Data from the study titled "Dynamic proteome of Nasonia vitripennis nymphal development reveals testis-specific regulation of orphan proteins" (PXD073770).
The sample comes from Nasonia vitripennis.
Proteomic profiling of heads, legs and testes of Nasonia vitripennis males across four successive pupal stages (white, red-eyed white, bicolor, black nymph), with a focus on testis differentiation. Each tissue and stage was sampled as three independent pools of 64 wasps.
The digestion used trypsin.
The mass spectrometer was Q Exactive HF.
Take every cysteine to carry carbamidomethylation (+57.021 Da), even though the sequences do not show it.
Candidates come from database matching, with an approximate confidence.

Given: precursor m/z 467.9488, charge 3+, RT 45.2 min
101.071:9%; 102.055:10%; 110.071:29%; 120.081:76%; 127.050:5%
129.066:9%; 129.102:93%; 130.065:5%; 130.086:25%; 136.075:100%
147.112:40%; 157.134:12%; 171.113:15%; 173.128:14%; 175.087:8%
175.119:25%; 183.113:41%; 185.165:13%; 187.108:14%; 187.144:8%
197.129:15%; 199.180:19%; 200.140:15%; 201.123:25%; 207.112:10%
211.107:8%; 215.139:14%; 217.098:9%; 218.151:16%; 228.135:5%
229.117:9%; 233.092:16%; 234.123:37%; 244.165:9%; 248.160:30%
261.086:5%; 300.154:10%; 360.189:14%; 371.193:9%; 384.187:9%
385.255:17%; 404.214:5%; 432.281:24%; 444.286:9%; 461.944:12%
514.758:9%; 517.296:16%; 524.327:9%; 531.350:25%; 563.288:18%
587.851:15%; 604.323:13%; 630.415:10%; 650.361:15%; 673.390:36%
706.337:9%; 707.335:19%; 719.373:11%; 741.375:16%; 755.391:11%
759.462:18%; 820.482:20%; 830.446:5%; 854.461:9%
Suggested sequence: QVSSLKEVVAITK, near certain
Mass error: +0.5 ppm
Bonds covered: 8 of 12
Protein: Uncharacterized protein (100118140, A0A7M7G485)
Organism: Nasonia vitripennis
Peak annotations:
101.071:9% <a1>; 102.055:10% <immonium E>; 110.071:29% <unknown>; 120.081:76% <unknown>; 127.050:5% <unknown>
129.066:9% <unknown>; 129.102:93% <y1-H2O>; 130.065:5% <unknown>; 130.086:25% <y1-NH3>; 136.075:100% <unknown>
147.112:40% <y1>; 157.134:12% <unknown>; 171.113:15% <unknown>; 173.128:14% <unknown>; 175.087:8% <unknown>
175.119:25% <unknown>; 183.113:41% <unknown>; 185.165:13% <unknown>; 187.108:14% <unknown>; 187.144:8% <unknown>
197.129:15% <unknown>; 199.180:19% <unknown>; 200.140:15% <a2>; 201.123:25% <unknown>; 207.112:10% <unknown>
211.107:8% <b2-NH3>; 215.139:14% <unknown>; 217.098:9% <unknown>; 218.151:16% <unknown>; 228.135:5% <b2>
229.117:9% <unknown>; 233.092:16% <unknown>; 234.123:37% <unknown>; 244.165:9% <unknown>; 248.160:30% <y2>
261.086:5% <unknown>; 300.154:10% <unknown>; 360.189:14% <unknown>; 371.193:9% <unknown>; 384.187:9% <b4-H2O>
385.255:17% <unknown>; 404.214:5% <unknown>; 432.281:24% <y4>; 444.286:9% <y8++>; 461.944:12% <precursor-H2O+++>
514.758:9% <unknown>; 517.296:16% <unknown>; 524.327:9% <unknown>; 531.350:25% <y5>; 563.288:18% <unknown>
587.851:15% <y11++>; 604.323:13% <unknown>; 630.415:10% <y6>; 650.361:15% <unknown>; 673.390:36% <unknown>
706.337:9% <unknown>; 707.335:19% <unknown>; 719.373:11% <unknown>; 741.375:16% <unknown>; 755.391:11% <b7-NH3>
759.462:18% <y7>; 820.482:20% <unknown>; 830.446:5% <unknown>; 854.461:9% <b8-NH3>